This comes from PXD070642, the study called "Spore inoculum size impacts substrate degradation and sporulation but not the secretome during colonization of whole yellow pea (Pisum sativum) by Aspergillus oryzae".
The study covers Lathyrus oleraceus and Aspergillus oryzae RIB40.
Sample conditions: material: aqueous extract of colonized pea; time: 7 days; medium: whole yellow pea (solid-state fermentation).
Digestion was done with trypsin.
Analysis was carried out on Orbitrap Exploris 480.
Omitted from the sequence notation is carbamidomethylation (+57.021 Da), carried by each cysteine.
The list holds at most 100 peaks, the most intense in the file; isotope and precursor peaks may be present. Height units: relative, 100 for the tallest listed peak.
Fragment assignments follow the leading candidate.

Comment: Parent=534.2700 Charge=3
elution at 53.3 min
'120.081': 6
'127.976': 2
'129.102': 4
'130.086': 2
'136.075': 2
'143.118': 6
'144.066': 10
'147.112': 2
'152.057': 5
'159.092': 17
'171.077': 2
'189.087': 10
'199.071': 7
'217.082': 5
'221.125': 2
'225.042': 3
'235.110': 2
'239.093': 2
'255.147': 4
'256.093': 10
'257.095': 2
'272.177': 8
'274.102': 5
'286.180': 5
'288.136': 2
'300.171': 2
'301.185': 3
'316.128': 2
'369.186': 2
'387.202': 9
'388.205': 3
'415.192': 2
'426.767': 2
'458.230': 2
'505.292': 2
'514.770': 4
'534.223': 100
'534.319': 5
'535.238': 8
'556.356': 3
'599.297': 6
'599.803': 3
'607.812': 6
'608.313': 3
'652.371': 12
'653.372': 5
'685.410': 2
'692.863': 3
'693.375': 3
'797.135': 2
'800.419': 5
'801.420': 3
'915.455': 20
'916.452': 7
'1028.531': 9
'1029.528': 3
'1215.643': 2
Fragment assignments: 147.112 is y1, 301.185 is y3, 556.356 is y5, 685.410 is y6, 800.419 is y7, 915.455 is y8, 458.230 is y8++, 1028.531 is y9, 514.770 is y9++, 607.812 is y10++, 692.863 is y12++, 217.082 is b2, 274.102 is b3, 129.102 is y1-H2O, 130.086 is y1-NH3, 599.297 is y10-NH3++, 199.071 is b2-H2O, 256.093 is b3-H2O, 189.087 is a2, 272.177 is int(IW-CO), 300.171 is int(IW), 159.092 is W immonium, 257.095 is b3-H2O iso1, 599.803 is y10-NH3++ iso1, 608.313 is y10++ iso1, 801.420 is y7 iso1, 916.452 is y8 iso1, 1029.528 is y9 iso1
Leading candidate: DTGIWLDDEVRPGK (0.99)
Calculated monoisotopic mass: 1599.7893 Da
Cleavages seen: 10 of 13
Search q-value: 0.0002
Protein match: DNA, SC113 (AO090120000058, Q2U6X3)
Location: 263-276
Taxon: Aspergillus oryzae
Order taken from the database: D1-T2, V10-R11, P12-G13